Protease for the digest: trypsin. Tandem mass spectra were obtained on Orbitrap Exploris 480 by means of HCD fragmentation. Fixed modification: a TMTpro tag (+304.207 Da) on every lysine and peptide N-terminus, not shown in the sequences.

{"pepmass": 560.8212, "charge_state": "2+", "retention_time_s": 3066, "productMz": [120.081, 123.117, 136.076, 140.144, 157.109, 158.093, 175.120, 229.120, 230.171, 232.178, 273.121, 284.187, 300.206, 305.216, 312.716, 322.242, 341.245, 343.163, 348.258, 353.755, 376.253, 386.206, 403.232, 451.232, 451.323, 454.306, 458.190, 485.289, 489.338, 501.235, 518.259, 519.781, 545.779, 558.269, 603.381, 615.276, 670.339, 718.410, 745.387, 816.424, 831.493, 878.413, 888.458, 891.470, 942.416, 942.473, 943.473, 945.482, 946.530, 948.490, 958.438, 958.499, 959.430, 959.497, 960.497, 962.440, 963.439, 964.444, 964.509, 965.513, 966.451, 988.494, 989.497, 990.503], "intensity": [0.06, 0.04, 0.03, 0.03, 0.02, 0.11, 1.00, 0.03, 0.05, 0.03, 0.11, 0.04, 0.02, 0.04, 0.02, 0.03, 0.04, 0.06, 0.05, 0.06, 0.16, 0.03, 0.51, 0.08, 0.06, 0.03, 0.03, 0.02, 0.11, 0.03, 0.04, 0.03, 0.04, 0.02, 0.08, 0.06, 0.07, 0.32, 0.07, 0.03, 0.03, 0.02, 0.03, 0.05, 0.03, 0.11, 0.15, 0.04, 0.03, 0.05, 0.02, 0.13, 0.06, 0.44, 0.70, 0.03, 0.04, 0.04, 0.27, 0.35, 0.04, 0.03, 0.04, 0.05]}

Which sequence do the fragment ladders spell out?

The neutral mass calculated from the precursor m/z 560.8212 and charge 2+ is 1119.628 Da.

We read the y series from the C-terminus, starting from water plus a proton (19.018):
y1 175.120: +156.102 = R
y3 403.232: +228.112 = maybe D + L/I, or E + V, or M + P; order not shown
y4 518.259: +115.027 = D
y6 745.387: +227.128 = maybe A + R, or L/I + N, or Q + V; order not shown
Delta (MH+ - last y): 375.25 = A with the terminal +304.21

From a start of one proton (1.007), the b ions read from the N-terminal end:
b1 376.253: +375.246 = A with the terminal +304.21
b2 489.338: +113.085 = L/I
b3 603.381: +114.043 = N
b4 718.410: +115.029 = D
b5 831.493: +113.083 = L/I
b6 946.530: +115.037 = D
The whole peptide (MH+ - H2O) lies 156.09 above the last b ion, matching R

The peptide in the match is AINDLDR, at 1119.621 Da by calculation. Telling L from I takes more than these masses.

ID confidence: 99%
Labelled peaks:
157.109	y1-H2O
158.093	y1-NH3
175.120	y1
229.120	DL internal
273.121	y2-NH3
305.216	tag ion
343.163	IND internal
348.258	a1
376.253	b1
386.206	y3-NH3
403.232	y3
458.190	NDLD internal
489.338	b2
501.235	y4-NH3
518.259	y4
603.381	b3
615.276	y5-NH3
718.410	b4
745.387	y6
831.493	b5
946.530	b6